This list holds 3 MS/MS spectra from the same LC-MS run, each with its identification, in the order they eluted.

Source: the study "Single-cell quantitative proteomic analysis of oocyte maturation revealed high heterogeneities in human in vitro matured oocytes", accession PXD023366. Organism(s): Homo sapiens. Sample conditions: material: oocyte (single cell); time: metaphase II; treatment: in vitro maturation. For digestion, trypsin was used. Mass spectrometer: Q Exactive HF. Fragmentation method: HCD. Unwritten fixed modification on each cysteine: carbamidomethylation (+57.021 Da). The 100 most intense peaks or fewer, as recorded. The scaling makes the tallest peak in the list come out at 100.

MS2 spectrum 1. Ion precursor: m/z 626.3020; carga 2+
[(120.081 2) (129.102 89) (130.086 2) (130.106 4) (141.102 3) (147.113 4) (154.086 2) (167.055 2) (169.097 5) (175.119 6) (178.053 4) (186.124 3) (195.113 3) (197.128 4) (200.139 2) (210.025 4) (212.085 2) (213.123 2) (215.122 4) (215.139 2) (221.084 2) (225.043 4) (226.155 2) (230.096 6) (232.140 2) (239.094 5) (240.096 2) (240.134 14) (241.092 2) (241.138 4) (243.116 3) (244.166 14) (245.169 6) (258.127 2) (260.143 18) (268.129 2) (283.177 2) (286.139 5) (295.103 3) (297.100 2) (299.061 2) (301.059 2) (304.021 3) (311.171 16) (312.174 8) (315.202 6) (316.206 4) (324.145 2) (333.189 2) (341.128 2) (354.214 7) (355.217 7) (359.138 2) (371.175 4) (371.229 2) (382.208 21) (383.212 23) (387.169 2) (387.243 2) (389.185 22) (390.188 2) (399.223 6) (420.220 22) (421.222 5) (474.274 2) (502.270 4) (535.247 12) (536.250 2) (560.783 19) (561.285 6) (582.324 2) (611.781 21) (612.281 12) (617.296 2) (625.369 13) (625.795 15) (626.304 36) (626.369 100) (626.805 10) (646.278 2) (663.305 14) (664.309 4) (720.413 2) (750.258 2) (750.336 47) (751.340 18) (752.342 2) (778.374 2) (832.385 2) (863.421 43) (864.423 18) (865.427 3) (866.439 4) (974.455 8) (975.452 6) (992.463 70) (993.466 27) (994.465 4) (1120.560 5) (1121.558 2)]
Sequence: MKELSQDSTGR
Confidence: 0.99
Elemental formula: C49H86N16O20S
Matched intensity: 48%
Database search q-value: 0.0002
Protein: Spermine synthase (SMS, P52788)
Ion assignments: 175.119 = y1, 232.140 = y2, 243.116 = b2-NH3, 260.143 = b2, 268.129 = y5²⁺, 333.189 = y3, 371.175 = b3-H2O, 371.229 = int KEL, 389.185 = b3, 390.188 = b3 13C, 420.220 = y4, 421.222 = y4 13C, 474.274 = a4, 502.270 = b4, 535.247 = y5, 536.250 = y5 13C, 560.783 = y10²⁺, 561.285 = y10²⁺ 13C, 617.296 = precursor-H2O²⁺, 626.304 = precursor²⁺, 626.805 = precursor²⁺ 13C, 646.278 = y6-NH3, 663.305 = y6, 664.309 = y6 13C, 750.336 = y7, 751.340 = y7 13C, 752.342 = y7 13C2, 832.385 = b7, 863.421 = y8, 864.423 = y8 13C, 865.427 = y8 13C2, 974.455 = y9-H2O, 975.452 = y9-H2O 13C, 992.463 = y9, 993.466 = y9 13C, 994.465 = y9 13C2, 1120.560 = y10, 1121.558 = y10 13C

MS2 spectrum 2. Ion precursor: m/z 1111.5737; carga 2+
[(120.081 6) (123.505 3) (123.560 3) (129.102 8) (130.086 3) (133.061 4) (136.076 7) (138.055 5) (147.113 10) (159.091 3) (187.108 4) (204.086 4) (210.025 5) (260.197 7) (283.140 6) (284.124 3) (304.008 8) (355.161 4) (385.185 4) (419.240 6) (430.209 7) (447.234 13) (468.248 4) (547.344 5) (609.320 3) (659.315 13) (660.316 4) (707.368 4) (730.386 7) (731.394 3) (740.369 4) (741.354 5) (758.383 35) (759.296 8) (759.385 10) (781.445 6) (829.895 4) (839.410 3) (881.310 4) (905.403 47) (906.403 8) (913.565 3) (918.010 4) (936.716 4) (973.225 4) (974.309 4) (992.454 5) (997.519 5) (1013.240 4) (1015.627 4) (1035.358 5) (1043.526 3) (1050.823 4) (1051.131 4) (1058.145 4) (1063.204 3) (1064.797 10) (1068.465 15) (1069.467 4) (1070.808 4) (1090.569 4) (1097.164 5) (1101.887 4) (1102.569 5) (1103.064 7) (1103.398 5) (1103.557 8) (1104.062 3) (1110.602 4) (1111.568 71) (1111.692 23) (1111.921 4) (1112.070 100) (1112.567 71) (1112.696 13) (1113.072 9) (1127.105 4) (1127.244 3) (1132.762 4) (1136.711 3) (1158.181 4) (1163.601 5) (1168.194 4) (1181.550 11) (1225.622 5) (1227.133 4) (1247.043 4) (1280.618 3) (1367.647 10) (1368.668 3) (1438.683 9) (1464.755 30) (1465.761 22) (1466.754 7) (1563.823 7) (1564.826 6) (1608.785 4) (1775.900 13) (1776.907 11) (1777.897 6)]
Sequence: KGNFPDVPQELSESFSSLLK
Confidence: 0.99
Elemental formula: C100H156N24O33
Matched intensity: 61%
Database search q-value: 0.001
Protein: Wee1-like protein kinase 2 (WEE2, P0C1S8)
Ion assignments: 120.081 = immonium F, 129.102 = y1-H2O, 130.086 = y1-NH3, 147.113 = y1, 260.197 = y2, 283.140 = b3-NH3, 355.161 = int PQE, 419.240 = a4, 430.209 = b4-NH3, 447.234 = b4, 468.248 = int PQEL, 547.344 = y5, 659.315 = b6, 660.316 = b6 13C, 730.386 = a7, 731.394 = a7 13C, 740.369 = b7-H2O, 741.354 = b7-NH3, 758.383 = b7, 759.385 = b7 13C, 781.445 = y7, 829.895 = b15-NH3²⁺, 997.519 = y9, 1102.569 = precursor-H2O²⁺, 1103.064 = precursor-NH3²⁺, 1103.557 = precursor-NH3²⁺ 13C, 1104.062 = precursor-NH3²⁺ 13C2, 1111.568 = precursor²⁺, 1112.070 = precursor²⁺ 13C, 1112.567 = precursor²⁺ 13C2, 1113.072 = precursor²⁺ 13C3, 1225.622 = b11, 1464.755 = y13, 1465.761 = y13 13C, 1466.754 = y13 13C2, 1563.823 = y14, 1564.826 = y14 13C, 1775.900 = y16, 1776.907 = y16 13C, 1777.897 = y16 13C2

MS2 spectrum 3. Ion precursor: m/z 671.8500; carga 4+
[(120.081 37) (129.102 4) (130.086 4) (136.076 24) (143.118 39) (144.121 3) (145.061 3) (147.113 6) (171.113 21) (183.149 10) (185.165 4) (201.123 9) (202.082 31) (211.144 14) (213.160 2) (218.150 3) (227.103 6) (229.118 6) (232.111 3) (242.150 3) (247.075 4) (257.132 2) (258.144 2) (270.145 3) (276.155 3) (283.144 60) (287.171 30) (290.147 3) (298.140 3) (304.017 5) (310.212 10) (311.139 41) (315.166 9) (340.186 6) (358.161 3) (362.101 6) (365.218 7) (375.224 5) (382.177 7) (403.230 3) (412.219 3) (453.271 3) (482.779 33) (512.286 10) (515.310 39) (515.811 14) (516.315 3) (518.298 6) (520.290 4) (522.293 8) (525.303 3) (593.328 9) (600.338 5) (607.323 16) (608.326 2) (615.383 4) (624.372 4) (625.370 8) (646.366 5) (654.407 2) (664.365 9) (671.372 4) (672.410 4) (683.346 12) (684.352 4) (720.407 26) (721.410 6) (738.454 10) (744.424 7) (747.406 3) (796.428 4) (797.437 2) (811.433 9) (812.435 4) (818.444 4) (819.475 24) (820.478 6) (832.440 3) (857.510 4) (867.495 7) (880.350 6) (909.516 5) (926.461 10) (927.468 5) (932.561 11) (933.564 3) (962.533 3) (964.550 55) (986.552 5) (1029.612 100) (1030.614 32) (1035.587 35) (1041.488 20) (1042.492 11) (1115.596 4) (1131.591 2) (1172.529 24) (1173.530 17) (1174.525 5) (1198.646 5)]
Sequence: CVGFTEADVSVLQAANILLPSNTHK
Confidence: 0.90
Elemental formula: C117H190N32O38S
Matched intensity: 9%
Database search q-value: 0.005
Protein: NACHT, LRR and PYD domains-containing protein 11 (NLRP11, P59045)
Ion assignments: 120.081 = immonium F, 129.102 = y1-H2O, 130.086 = y1-NH3, 147.113 = y1, 232.111 = a2, 403.230 = y11³⁺, 664.365 = y19³⁺, 683.346 = y6, 684.352 = y6 13C, 796.428 = y7, 797.437 = y7 13C, 880.350 = b8, 909.516 = y8